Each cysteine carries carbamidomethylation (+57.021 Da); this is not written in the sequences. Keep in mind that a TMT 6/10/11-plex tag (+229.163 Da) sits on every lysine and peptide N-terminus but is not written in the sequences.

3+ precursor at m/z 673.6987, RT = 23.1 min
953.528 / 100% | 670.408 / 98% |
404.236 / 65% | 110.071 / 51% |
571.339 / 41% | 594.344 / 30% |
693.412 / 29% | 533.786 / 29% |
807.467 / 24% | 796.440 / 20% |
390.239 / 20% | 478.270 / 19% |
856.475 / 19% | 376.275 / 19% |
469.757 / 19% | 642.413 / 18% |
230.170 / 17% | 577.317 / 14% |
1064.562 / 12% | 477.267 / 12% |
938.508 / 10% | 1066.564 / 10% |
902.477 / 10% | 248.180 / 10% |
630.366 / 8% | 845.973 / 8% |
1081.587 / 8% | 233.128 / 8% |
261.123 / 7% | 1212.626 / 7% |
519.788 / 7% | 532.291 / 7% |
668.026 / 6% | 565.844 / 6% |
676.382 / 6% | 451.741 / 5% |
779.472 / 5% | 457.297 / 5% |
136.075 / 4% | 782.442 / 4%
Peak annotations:
ion	m/z
imm. H	110.071
imm. Y	136.075
intact tag	230.170
int PY-CO	233.128
int PY	261.123
y1	376.275
b5²⁺	404.236
b2	457.297
b6²⁺	469.757
y5²⁺	477.267
b7²⁺	533.786
b3	571.339
y2-NH3	577.317
y2	594.344
a4	642.413
p-NH3³⁺	668.026
b4	670.408
y3-NH3	676.382
y3	693.412
a5	779.472
b5	807.467
y4	856.475
b6	938.508
y5	953.528
y6-NH3	1064.562
b7	1066.564
y6	1081.587
y7	1212.626
Top candidate: NLNVHMQPYVW(+31.99)K, high
PTMs: dioxidation on W11 | Intensity explained: 84% | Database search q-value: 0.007 | Protein match: Small ribosomal subunit protein uS2 (RPS0, G0RYF9) | Order taken from the database: N1-L2

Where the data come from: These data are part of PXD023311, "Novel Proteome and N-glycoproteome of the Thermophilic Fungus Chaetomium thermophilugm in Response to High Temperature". The biological source of the sample is Thermochaetoides thermophila. Sample details: strain: CGMCC 3.17990; material: mycelium; medium: CCM medium; time: 3 days growth; temperature: 30, 50 and 55 °C mixed in one TMT set; fraction: 10. Digestion: trypsin. Setup: Q Exactive Plus, HCD.